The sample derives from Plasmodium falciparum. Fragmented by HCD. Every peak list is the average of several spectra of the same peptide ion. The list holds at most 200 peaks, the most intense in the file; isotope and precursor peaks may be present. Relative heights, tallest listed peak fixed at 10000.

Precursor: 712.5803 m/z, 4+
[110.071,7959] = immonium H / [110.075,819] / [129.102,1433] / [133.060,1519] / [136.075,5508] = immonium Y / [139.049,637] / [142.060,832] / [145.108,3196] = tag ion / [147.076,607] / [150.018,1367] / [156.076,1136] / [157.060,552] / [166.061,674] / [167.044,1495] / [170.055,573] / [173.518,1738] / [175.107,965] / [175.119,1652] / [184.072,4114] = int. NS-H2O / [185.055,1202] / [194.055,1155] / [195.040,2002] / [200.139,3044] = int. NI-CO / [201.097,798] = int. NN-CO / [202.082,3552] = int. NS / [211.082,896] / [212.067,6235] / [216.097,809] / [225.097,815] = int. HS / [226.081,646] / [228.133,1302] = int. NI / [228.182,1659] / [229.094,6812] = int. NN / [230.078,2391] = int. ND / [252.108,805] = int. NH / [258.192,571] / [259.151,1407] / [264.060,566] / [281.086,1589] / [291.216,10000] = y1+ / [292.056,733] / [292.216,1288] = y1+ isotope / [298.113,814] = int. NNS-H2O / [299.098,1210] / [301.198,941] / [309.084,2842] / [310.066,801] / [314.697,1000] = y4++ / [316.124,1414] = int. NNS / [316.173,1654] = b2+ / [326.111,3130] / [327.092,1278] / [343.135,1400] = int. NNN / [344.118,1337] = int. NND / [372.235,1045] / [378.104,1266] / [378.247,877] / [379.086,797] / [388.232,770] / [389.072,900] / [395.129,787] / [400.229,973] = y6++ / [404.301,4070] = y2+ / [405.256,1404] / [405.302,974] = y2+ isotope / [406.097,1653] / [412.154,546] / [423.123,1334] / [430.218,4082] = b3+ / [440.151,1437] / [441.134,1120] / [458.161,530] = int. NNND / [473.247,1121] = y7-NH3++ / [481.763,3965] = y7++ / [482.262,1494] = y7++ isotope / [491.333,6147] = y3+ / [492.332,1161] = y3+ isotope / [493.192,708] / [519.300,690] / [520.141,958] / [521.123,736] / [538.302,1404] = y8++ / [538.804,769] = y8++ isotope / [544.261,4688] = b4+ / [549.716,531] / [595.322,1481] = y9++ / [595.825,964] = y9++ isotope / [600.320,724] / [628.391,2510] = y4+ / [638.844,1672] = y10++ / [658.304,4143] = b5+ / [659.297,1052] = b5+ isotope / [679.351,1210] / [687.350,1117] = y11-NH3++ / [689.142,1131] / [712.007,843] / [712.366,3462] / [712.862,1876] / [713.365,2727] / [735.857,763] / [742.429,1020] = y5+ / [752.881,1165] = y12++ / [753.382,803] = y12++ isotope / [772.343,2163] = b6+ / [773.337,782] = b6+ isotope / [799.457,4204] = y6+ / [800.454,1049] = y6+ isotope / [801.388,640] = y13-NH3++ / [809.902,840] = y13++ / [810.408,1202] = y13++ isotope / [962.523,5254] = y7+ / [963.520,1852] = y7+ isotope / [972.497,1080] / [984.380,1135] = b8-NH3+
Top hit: (+144.10)-GNNNNNNDNNNNNSNIYGNHSLK(+144.10)
Match confidence: 99%
Not ruled out: none found
Calculated mass: 2846.2920 Da
Stretches of unproven order: G1-N2, N7-N10